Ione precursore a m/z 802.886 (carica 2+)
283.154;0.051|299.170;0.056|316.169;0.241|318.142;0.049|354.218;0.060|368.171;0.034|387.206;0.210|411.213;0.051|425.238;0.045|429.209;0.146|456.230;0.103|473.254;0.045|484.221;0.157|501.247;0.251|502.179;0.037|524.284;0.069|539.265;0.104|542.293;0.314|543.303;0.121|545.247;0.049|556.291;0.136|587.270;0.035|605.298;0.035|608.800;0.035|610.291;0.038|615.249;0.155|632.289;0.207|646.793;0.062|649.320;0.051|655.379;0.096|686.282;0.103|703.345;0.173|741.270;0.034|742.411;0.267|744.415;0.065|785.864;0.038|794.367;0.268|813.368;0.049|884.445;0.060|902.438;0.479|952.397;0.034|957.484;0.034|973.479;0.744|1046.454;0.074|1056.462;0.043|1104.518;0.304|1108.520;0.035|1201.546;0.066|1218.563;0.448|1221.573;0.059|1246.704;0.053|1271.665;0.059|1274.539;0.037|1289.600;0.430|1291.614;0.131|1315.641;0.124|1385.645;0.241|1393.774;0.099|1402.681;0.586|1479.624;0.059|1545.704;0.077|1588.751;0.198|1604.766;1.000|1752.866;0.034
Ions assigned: 429.209 -> y3 +EH[Oxidation]K | 542.293 -> y4 +I | 655.379 -> y5 +L | 742.411 -> y6 +S | 902.438 -> y7 +C[Carbamidomethyl] | 973.479 -> y8 +A | 1104.518 -> y9 +M | 1218.563 -> y10 +N | 1289.600 -> y11 +A | 1402.681 -> y12 +L | 316.169 -> b3 +AML | 387.206 -> b4 +A | 501.247 -> b5 +N | 632.289 -> b6 +M | 524.284 -> y4-H2O | 1385.645 -> y12-NH3 | 484.221 -> b5-NH3 | 1046.454 -> b10-NH3 | 473.254 -> a5 | 794.367 -> precursor-NH3²⁺ | 1604.766 -> precursor | 299.170 -> int. LAN
Hits: {"AMLANMAC[Carbamidomethyl]SLIEH[Oxidation]K": 0.99}
Modifications: carbamidomethylation on C8 and oxidation on H13; Formula: C66H113N19O21S3; Calculated monoisotopic mass: 1603.7521 Da; Matched intensity: 69%; Bond coverage: 10 of 13; From protein: Large ribosomal subunit protein bL17 (rplQ, A5FN14); Position in protein: 19-32; Protein's organism: Flavobacterium johnsoniae; Neutral mass: 1603.757 Da; Residues the ladder does not order: A1-M2, E12-K14

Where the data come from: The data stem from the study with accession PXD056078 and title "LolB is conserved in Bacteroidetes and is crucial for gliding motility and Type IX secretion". The sample derives from Flavobacterium johnsoniae. Enzyme used for proteolysis: trypsin. Which instrument? timsTOF Pro.